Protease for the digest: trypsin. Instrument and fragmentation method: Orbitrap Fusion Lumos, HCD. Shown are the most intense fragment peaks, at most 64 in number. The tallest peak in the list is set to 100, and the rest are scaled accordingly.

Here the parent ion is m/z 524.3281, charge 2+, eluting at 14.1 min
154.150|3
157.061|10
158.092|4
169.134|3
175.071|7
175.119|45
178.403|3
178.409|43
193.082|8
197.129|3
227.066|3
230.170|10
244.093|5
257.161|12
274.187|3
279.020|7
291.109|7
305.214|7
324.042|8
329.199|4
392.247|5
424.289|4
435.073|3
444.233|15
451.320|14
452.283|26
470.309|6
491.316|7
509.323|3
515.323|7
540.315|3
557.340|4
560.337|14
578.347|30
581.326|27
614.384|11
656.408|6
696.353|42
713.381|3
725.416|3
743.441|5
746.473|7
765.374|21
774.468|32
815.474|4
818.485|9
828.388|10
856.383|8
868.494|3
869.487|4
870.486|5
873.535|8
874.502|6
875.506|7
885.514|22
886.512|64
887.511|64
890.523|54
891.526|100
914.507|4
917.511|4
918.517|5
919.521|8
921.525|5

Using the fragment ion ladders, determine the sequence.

The neutral mass is 1046.642 Da for the 2+ precursor at m/z 524.3281.

y ladder (C-terminus first), start = water + proton (19.018):
y1 175.119: +156.101 = R
y2 274.187: +99.068 = V
y4 470.309: +196.122 = a gap that could be P + V
y5 557.340: +87.031 = S
y6 656.408: +99.068 = V
From: last y ion; to: whole peptide (MH+); difference: 391.24 = S with the terminal +304.21

The b ladder begins at 1.007 (a proton) and is read from the N-terminus:
b1 392.247: +391.240 = S with the terminal +304.21
b2 491.316: +99.069 = V
b3 578.347: +87.031 = S
b5 774.468: +196.121 = a gap that could be P + V
b6 873.535: +99.067 = V
Step from the last b ion to MH+ less water: 156.10 = R

Together the steps give (tmtpro)-SVS<196.121>VR, with each open stretch written as its mass.

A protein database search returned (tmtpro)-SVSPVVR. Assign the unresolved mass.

196.121: PV, 196.121 by calculation
Total: 1046.641 Da calculated, 1046.642 Da from the precursor.

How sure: fairly confident
Interpreted peaks: 175.119: y1, 774.468: b5, 578.347: b3, 560.337: b3-H2O, 257.161: y2-NH3, 873.535: b6, 515.323: prec-H2O 2+, 305.214: intact tag, 746.473: a5, 491.316: b2, 656.408: y6, 470.309: y4, 392.247: b1, 557.340: y5, 158.092: y1-NH3, 274.187: y2, 540.315: y5-NH3